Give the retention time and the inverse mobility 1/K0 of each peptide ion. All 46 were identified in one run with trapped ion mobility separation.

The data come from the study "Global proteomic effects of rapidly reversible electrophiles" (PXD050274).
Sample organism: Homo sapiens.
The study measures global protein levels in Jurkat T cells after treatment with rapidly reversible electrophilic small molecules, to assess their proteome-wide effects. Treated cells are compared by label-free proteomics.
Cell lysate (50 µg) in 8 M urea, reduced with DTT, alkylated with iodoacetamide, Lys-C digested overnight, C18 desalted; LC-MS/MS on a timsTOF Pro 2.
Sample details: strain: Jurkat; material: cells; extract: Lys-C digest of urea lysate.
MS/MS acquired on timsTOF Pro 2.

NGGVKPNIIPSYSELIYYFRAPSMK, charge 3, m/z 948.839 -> 1/K0 1.147, RT 44.6 min
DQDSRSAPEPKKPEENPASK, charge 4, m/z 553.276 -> 1/K0 0.822, RT 13.9 min
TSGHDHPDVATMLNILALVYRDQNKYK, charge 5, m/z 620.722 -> 1/K0 0.881, RT 44.6 min
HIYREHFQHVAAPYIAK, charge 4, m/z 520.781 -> 1/K0 0.874, RT 22.2 min
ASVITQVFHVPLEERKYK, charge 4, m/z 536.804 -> 1/K0 0.814, RT 32.1 min
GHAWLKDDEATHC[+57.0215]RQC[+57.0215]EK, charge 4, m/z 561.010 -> 1/K0 0.848, RT 15.8 min
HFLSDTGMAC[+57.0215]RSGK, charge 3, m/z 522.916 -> 1/K0 0.845, RT 19.9 min
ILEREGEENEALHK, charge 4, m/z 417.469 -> 1/K0 0.727, RT 18.0 min
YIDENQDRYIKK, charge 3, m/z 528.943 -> 1/K0 0.776, RT 18.3 min
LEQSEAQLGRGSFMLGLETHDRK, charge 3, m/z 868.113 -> 1/K0 1.089, RT 29.7 min
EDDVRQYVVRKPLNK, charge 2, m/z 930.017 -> 1/K0 1.122, RT 21.5 min
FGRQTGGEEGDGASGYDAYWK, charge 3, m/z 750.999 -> 1/K0 0.899, RT 27.7 min
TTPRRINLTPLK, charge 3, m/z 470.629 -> 1/K0 0.831, RT 22.5 min
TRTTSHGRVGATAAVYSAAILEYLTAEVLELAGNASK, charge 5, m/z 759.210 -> 1/K0 1.072, RT 56.6 min
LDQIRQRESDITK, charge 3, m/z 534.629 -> 1/K0 0.803, RT 18.3 min
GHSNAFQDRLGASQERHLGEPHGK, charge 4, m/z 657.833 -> 1/K0 0.886, RT 18.7 min
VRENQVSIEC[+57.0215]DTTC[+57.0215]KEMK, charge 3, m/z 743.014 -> 1/K0 0.967, RT 20.2 min
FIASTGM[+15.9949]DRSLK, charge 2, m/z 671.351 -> 1/K0 1.010, RT 20.1 min
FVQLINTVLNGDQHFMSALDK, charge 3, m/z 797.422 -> 1/K0 0.994, RT 46.5 min
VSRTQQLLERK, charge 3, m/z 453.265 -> 1/K0 0.768, RT 17.0 min
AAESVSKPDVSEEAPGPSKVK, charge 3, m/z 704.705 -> 1/K0 0.976, RT 19.6 min
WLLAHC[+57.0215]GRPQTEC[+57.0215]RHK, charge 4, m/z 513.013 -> 1/K0 0.824, RT 18.2 min
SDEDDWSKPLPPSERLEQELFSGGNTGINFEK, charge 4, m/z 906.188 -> 1/K0 1.036, RT 41.6 min
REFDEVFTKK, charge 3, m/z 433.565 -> 1/K0 0.730, RT 22.7 min
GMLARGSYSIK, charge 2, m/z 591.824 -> 1/K0 0.971, RT 22.7 min
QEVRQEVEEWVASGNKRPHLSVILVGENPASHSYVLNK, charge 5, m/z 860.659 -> 1/K0 1.061, RT 35.7 min
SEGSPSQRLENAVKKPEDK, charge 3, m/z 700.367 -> 1/K0 0.923, RT 20.0 min
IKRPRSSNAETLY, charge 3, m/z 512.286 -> 1/K0 0.780, RT 17.9 min
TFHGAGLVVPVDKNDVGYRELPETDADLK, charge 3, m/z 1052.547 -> 1/K0 1.198, RT 32.0 min
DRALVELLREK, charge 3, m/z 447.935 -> 1/K0 0.770, RT 29.3 min
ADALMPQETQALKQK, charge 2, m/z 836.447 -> 1/K0 1.154, RT 25.0 min
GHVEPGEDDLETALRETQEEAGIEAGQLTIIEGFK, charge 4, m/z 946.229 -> 1/K0 1.135, RT 47.6 min
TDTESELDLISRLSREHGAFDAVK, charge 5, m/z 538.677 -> 1/K0 0.842, RT 37.7 min
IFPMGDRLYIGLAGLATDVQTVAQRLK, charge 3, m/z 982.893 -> 1/K0 1.251, RT 54.1 min
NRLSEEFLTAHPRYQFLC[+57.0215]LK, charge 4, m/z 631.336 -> 1/K0 0.923, RT 35.0 min
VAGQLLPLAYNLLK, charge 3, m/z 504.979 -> 1/K0 0.837, RT 47.2 min
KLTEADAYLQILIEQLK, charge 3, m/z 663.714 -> 1/K0 0.919, RT 49.3 min
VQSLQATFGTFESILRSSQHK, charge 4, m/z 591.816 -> 1/K0 0.850, RT 43.8 min
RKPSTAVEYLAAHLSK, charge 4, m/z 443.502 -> 1/K0 0.776, RT 27.7 min
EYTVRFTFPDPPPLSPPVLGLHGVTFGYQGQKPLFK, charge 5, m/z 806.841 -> 1/K0 1.057, RT 45.7 min
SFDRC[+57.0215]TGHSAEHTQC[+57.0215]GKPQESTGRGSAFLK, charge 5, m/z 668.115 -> 1/K0 0.933, RT 17.5 min
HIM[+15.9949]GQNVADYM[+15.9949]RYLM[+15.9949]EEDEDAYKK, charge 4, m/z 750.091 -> 1/K0 0.959, RT 28.7 min
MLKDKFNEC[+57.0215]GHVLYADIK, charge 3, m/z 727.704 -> 1/K0 0.941, RT 27.6 min
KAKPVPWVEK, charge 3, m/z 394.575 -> 1/K0 0.741, RT 19.4 min
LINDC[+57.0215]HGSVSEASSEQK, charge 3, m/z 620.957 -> 1/K0 0.822, RT 17.5 min
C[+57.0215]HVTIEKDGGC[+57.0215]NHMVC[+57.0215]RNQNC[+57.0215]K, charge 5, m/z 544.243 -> 1/K0 0.852, RT 15.3 min